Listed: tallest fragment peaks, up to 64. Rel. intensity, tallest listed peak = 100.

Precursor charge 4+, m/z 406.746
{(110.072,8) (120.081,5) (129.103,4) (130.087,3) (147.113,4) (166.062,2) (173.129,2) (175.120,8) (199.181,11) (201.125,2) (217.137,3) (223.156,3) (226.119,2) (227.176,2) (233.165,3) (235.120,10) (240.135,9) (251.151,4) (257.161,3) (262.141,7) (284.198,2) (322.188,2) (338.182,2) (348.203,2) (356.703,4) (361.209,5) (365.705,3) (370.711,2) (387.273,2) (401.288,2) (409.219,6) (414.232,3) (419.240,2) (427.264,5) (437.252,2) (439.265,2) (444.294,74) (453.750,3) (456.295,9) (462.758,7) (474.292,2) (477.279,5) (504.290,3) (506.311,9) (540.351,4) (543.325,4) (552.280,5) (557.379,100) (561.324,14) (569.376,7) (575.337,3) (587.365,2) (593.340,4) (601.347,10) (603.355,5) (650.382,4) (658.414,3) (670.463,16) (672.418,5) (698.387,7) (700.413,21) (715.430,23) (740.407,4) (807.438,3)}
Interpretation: LLPPHLVGVHSLVDK [highly likely, 90%]
Formula: C76H126N20O19 | Monoisotopic mass: 1622.9508 Da | Source protein: Dynamin-like protein, putative (BN1205_058930, B9Q341) | Protein positions: 305-319 | Species: Toxoplasma gondii | Measured neutral mass: 1622.955 Da | Residues the ladder does not order: P3-L6, V7-V9
Peak identities: y1 (147.113), y2 (262.141), y3 (361.209), y4 (474.292), y5 (561.324), y6 (698.387), y9(2+) (477.279), y14(3+) (504.290), b2 (227.176), y1-H2O (129.103), y1-NH3 (130.087), y11-H2O(2+) (593.340), a2 (199.181), immonium H (110.072)

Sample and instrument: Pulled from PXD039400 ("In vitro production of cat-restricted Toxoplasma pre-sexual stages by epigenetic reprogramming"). Species listed for the study: Homo sapiens and Toxoplasma gondii RH. Recorded for this sample: strain: RH AP2XII-1 mAID / AP2XI-2 mAID; material: infected human foreskin fibroblast cells; genotype: AP2XII-1 and AP2XI-2 conditional double knockdown (auxin-inducible degron); treatment: indole-3-acetic acid (AP2 depletion); time: 48 h; medium: DMEM with 10% fetal bovine serum. Protease used: trypsin. For these measurements the instrument was Q Exactive HF.